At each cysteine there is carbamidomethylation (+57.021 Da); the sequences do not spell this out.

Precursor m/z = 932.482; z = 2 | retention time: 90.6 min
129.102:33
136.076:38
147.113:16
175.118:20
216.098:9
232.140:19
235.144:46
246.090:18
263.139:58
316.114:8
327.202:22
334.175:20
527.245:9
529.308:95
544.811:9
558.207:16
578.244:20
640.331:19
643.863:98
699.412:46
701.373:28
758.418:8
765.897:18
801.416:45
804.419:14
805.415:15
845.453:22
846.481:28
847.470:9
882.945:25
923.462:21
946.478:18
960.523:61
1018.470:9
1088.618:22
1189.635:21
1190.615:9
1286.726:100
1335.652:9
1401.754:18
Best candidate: VYAEDPTKNFGLPSIGR [99%]
PTMs: none
Monoisotopic mass: 1862.9527 Da
Cleavages seen: 12 of 16
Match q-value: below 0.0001
Observed mass: 1862.949 Da
Stretches of unproven order: P6-T7, G11-L12, P13-I15
Peak labels: 136.076 imm. Y, 175.118 y_1, 232.140 y_2, 235.144 a_2, 263.139 b_2, 316.114 internal-AED, 327.202 internal-PTK, 334.175 b_3, 529.308 y_5, 544.811 y_10++, 578.244 b_5, 643.863 y_12++, 699.412 y_7, 701.373 y_13++, 765.897 y_14++, 801.416 y_15++, 846.481 y_8, 882.945 y_16++, 960.523 y_9, 1088.618 y_10, 1286.726 y_12, 1335.652 b_12, 1401.754 y_13

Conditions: The sample was taken from Nematostella vectensis. The proteins had been digested by trypsin. Spectra from Q Exactive, fragmentation method HCD.